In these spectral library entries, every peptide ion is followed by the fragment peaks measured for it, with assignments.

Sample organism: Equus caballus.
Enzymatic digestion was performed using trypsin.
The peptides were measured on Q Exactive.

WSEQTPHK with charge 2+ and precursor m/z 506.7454
101.071	68	imm Q
102.055	36	imm E
110.071	164	imm H
115.054	30	?
117.057	26	?
129.102	69	y1-H2O+
130.065	385	?
130.086	77	y1-NH3+
132.080	337	?
141.102	38	?
142.065	52	?
147.112	74	y1+
156.076	20	?
156.081	41	?
158.060	75	?
159.091	999	imm W
160.075	46	?
166.061	76	?
169.097	33	?
170.059	325	?
174.091	23	?
183.091	23	?
184.075	21	?
187.086	19	?
189.086	25	int. SE-CO
199.107	32	int. TP
201.101	28	?
204.134	18	?
207.123	94	int. PH-CO
212.102	26	int. QT-H2O
213.086	22	?
217.082	30	int. SE
227.102	37	?
228.113	39	?
229.096	67	?
230.113	18	int. QT
235.118	305	int. PH
239.080	30	?
244.165	17	?
246.123	26	a2+
253.129	57	?
256.107	18	b2-H2O+
257.091	109	?
266.160	78	y2-H2O+
274.118	18	b2+
275.171	22	?
284.171	159	y2+
294.155	19	?
358.138	34	?
363.213	68	y3-H2O+
381.223	374	y3+
386.132	28	?
393.224	25	?
464.261	22	y4-H2O+
474.266	19	?
482.270	33	y4+
592.318	20	y5-H2O+
593.303	38	y5-NH3+
610.328	30	y5+
680.298	20	?
721.359	29	y6-H2O+
739.370	41	y6+
808.393	28	y7-H2O+
826.402	139	y7+
Certainty: 99%